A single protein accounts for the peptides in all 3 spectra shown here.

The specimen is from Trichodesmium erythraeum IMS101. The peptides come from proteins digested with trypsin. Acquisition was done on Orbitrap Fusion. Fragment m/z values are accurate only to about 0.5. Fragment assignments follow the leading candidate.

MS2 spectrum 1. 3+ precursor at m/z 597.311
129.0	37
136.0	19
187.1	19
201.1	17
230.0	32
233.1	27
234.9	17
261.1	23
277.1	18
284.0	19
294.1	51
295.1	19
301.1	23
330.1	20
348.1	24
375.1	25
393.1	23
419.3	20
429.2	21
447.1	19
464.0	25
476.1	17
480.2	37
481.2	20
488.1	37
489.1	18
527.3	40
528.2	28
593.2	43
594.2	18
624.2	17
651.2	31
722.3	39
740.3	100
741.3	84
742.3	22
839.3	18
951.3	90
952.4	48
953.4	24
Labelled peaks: 294.1 y2, 393.1 y3, 480.2 y4, 593.2 y5, 740.3 y6, 839.3 y7, 375.1 b3, 488.1 b4, 651.2 b5, 722.3 b6, 951.3 b8, 476.1 b8 2+, 129.0 y1-H2O, 277.1 y2-NH3, 136.0 imm. Y, 594.2 y5 iso1, 952.4 b8 iso1
Possible sequences:
1. KMDIYANDVFISVFK	0.99

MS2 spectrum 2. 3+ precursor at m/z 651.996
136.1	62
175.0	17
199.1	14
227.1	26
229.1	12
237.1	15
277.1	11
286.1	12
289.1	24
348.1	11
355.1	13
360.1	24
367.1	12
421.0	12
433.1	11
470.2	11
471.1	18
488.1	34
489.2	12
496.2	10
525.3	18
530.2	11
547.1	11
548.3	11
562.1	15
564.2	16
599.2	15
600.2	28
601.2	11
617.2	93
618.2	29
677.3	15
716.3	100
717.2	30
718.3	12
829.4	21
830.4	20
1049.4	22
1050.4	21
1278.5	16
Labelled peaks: 175.0 y1, 289.1 y3, 360.1 y4, 488.1 y5, 617.2 y6, 716.3 y7, 829.4 y8, 1049.4 y10, 525.3 y10 2+, 227.1 b2, 677.3 b6, 470.2 y5-H2O, 471.1 y5-NH3, 599.2 y6-H2O, 600.2 y6-NH3, 199.1 a2, 136.1 imm. Y, 489.2 y5 iso1, 601.2 y6-NH3 iso1, 618.2 y6 iso1, 717.2 y7 iso1
Possible sequences:
1. LLYESAPMGYLVEQAGGR	0.99

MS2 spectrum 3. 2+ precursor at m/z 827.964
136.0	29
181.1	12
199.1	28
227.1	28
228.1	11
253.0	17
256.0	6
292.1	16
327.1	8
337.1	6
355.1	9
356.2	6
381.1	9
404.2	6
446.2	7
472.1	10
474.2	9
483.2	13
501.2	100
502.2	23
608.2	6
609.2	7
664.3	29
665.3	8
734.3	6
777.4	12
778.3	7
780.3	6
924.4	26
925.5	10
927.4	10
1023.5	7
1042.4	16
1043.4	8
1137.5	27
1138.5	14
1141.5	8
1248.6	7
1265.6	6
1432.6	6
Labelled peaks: 404.2 y4, 501.2 y5, 664.3 y6, 777.4 y7, 924.4 y8, 1023.5 y9, 1265.6 y12, 227.1 b2, 483.2 y5-H2O, 1248.6 y12-NH3, 199.1 a2, 1137.5 y11 or b10-NH3, 136.0 imm. Y, 502.2 y5 iso1, 665.3 y6 iso1, 778.3 y7 iso1, 925.5 y8 iso1
Possible sequences:
1. ILYQGGVFLYPGTVK	0.99

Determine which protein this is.
Fructose-1,6-bisphosphatase class 1 (fbp, Q118F5).

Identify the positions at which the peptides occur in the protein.
KMDIYANDVFISVFK (87-101), ILYQGGVFLYPGTVK (268-282), LLYESAPMGYLVEQAGGR (290-307).

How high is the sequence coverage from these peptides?
covered=48; length=354 residues; coverage=14%